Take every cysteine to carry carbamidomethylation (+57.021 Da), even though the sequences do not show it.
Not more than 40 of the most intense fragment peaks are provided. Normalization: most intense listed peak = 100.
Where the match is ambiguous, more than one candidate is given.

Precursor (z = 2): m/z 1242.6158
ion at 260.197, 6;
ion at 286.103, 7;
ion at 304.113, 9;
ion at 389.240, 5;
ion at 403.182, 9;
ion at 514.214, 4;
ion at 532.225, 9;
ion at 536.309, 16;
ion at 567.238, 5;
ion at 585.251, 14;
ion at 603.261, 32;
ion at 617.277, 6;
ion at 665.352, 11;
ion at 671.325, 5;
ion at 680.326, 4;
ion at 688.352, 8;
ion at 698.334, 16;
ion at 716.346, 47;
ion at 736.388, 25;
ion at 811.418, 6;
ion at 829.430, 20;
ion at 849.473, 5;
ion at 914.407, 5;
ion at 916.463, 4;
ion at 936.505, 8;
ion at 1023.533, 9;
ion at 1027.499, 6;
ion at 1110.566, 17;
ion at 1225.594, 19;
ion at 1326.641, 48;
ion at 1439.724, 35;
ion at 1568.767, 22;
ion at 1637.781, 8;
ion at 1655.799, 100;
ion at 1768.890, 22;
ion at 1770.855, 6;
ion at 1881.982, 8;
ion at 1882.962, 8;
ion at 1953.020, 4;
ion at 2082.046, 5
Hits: {"SSEVEALISEITDSSSIAEFELK": "99%"}
Elemental formula: C107H174N24O43
Monoisotopic mass: 2483.2167 Da
Precursor mass error: +0.2 ppm
Cleavages seen: 19 of 22
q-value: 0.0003
Precursor neutral mass: 2483.217 Da
Marked peaks: 260.197 -> y2 | 389.240 -> y3 | 536.309 -> y4 | 665.352 -> y5 | 736.388 -> y6 | 849.473 -> y7 | 936.505 -> y8 | 1023.533 -> y9 | 1110.566 -> y10 | 1225.594 -> y11 | 1326.641 -> y12 | 1439.724 -> y13 | 1568.767 -> y14 | 1655.799 -> y15 | 1768.890 -> y16 | 1881.982 -> y17 | 1953.020 -> y18 | 2082.046 -> y19 | 304.113 -> b3 | 403.182 -> b4 | 532.225 -> b5 | 603.261 -> b6 | 716.346 -> b7 | 829.430 -> b8 | 916.463 -> b9 | 1637.781 -> y15-H2O | 286.103 -> b3-H2O | 514.214 -> b5-H2O | 585.251 -> b6-H2O | 698.334 -> b7-H2O | 811.418 -> b8-H2O | 1027.499 -> b10-H2O | 688.352 -> a7

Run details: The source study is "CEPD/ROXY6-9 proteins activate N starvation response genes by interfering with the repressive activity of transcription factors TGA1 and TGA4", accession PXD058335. Species of origin: Arabidopsis thaliana. Recorded for this sample: strain: Col-0; material: root; treatment: biotin 150 µM, 1 h; extract: streptavidin pull-down of biotinylated proteins. Proteolysis: trypsin. The data come from Q Exactive HF. Charge deconvolution was applied to those fragments whose charge was readable.